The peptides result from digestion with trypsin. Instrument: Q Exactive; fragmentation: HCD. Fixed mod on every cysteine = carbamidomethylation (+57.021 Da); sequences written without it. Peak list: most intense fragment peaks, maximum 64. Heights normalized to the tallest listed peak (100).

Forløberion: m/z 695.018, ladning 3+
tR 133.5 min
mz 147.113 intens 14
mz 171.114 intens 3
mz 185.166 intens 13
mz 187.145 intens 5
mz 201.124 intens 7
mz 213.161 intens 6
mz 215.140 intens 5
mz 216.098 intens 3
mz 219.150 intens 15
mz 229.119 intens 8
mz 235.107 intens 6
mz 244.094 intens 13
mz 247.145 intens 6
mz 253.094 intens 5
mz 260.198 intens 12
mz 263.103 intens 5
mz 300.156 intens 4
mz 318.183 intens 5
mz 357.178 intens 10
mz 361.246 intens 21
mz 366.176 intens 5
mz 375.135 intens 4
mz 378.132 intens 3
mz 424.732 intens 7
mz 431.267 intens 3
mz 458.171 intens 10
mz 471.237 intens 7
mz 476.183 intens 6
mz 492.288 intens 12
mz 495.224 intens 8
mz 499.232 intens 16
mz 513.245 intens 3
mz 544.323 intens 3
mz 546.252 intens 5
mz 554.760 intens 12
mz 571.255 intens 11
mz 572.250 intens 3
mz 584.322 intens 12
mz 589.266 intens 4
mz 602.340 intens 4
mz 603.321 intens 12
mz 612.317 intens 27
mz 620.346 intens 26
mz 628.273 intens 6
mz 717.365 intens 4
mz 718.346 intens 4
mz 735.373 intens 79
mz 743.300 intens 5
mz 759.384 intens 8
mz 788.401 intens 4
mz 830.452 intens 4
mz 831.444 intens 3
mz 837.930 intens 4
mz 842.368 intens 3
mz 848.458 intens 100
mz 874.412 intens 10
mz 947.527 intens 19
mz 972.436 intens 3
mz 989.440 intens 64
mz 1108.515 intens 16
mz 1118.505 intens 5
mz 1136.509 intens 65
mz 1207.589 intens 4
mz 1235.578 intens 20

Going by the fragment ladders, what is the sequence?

The neutral mass calculated from the precursor m/z 695.018 and charge 3+ is 2082.032 Da.

y-ion ladder, read starting at the C-terminus, from H2O plus a proton (19.018):
y1 147.113: +128.095 = K
y2 260.198: +113.085 = L/I
y3 361.246: +101.048 = T
y4 492.288: +131.042 = M
y5 620.346: +128.058 = Q
y6 735.373: +115.027 = D
y7 848.458: +113.085 = L/I
y8 947.527: +99.069 = V
From the end of the y ladder to the whole peptide (MH+): 1135.51 = a gap (residues unknown)

The b series is read from the N-terminus and starts from a proton (1.007):
b2 247.145: +246.138 = a gap that may be F + V (this step gives no order)
b4 499.232: +252.087 = a gap that may be D + H (this step gives no order)
b5 612.317: +113.085 = L/I
b6 759.384: +147.067 = F
b7 874.412: +115.028 = D
b8 989.440: +115.028 = D
b9 1136.509: +147.069 = F
b10 1235.578: +99.069 = V

Combined: <gap 246.138><gap 252.087>LFDDFVLDQMTLK. These steps give only the mass of each gap. I and L are not distinguished.

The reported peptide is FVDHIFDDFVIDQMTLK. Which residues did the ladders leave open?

Gap 246.138 -> FV (246.137)
Gap 252.087 -> DH (252.086)
Total: 2082.013 Da calculated, 2082.032 Da from the precursor.

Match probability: 99%
Ion assignments:
147.113: y1
185.166: internal VI-CO
187.145: internal TL-CO
201.124: internal ID-CO
213.161: internal VI
215.140: internal TL
216.098: internal DQ-CO
219.150: a2
229.119: internal ID
235.107: internal FD-CO
244.094: internal DQ
247.145: b2
253.094: internal DH
260.198: y2
263.103: internal FD
357.178: internal IDQ
361.246: y3
366.176: internal DHI
375.135: internal DQM
378.132: internal FDD
424.732: y7++
471.237: a4
476.183: internal DQMT
492.288: y4
495.224: b8++
499.232: b4
513.245: internal DHIF
584.322: a5
602.340: y5-H2O
603.321: y5-NH3
612.317: b5
620.346: y5
717.365: y6-H2O
718.346: y6-NH3
735.373: y6
759.384: b6
830.452: y7-H2O
848.458: y7
874.412: b7
947.527: y8
989.440: b8
1108.515: a9
1118.505: b9-H2O
1136.509: b9
1207.589: a10
1235.578: b10